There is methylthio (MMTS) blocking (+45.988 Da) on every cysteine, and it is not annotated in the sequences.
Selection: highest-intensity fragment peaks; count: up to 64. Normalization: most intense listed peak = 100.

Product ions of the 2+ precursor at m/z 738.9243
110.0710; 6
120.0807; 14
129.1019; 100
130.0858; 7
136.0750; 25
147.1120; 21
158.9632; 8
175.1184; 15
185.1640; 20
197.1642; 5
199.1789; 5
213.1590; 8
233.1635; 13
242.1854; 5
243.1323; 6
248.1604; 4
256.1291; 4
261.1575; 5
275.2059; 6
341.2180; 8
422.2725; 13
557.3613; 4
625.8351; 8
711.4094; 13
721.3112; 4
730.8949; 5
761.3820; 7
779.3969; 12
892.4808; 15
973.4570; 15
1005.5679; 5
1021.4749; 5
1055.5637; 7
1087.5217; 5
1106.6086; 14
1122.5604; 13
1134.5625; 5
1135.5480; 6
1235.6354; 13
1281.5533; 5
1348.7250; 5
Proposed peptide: KLETLINQDFKK (prob. 99%)
Modifications: none | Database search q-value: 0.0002 | Observed mass: 1475.834 Da
Fragment assignments:
120.0807	imm(F)
129.1019	y_1-H2O
130.0858	y_1-NH3
147.1120	y_1
242.1854	b_2
275.2059	y_2
341.2180	int(LIN)
422.2725	y_3
761.3820	y_6-H2O
779.3969	y_6
892.4808	y_7
1005.5679	y_8
1055.5637	b_9
1106.6086	y_9
1348.7250	y_11

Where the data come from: The sample is from Saccharomyces cerevisiae. The sample: material: whole cell lysate, affinity pulldown eluate; medium: YPD; time: mid-exponential phase. Proteolysis was carried out with trypsin. The experiment used Q Exactive as its mass spectrometer.